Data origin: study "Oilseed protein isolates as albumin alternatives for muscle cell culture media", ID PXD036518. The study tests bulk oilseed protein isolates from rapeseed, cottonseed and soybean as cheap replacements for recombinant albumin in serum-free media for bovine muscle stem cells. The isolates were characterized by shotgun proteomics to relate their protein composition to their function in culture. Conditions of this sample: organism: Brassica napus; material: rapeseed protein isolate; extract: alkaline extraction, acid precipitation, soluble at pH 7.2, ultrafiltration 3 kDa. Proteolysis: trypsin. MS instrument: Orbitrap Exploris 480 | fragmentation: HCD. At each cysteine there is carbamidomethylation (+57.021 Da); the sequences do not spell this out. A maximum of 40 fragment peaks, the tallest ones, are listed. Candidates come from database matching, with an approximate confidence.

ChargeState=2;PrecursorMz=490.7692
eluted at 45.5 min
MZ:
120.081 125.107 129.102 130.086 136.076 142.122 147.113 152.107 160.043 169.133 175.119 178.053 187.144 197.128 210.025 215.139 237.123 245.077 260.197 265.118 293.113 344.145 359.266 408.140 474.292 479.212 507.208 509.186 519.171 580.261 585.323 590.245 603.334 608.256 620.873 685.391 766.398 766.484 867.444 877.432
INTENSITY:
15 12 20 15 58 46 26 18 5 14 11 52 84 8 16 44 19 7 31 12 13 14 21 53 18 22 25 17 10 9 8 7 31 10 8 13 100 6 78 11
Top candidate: LTYEDVIK (99%)
Backbone bonds with an ion: 7 of 7
Residues the ladder does not order: none
Peak annotations: [(147.113, "y1 +K"), (260.197, "y2 +I"), (359.266, "y3 +V"), (474.292, "y4 +D"), (603.334, "y5 +E"), (766.398, "y6 +Y"), (867.444, "y7 +T"), (215.139, "b2 +LT"), (129.102, "y1-H2O"), (130.086, "y1-NH3"), (585.323, "y5-H2O"), (197.128, "b2-H2O"), (187.144, "a2"), (237.123, "int TY-CO"), (245.077, "int ED"), (265.118, "int TY"), (293.113, "int YE"), (344.145, "int EDV"), (408.140, "int YED"), (507.208, "int YEDV"), (509.186, "int TYED"), (136.076, "imm. Y")]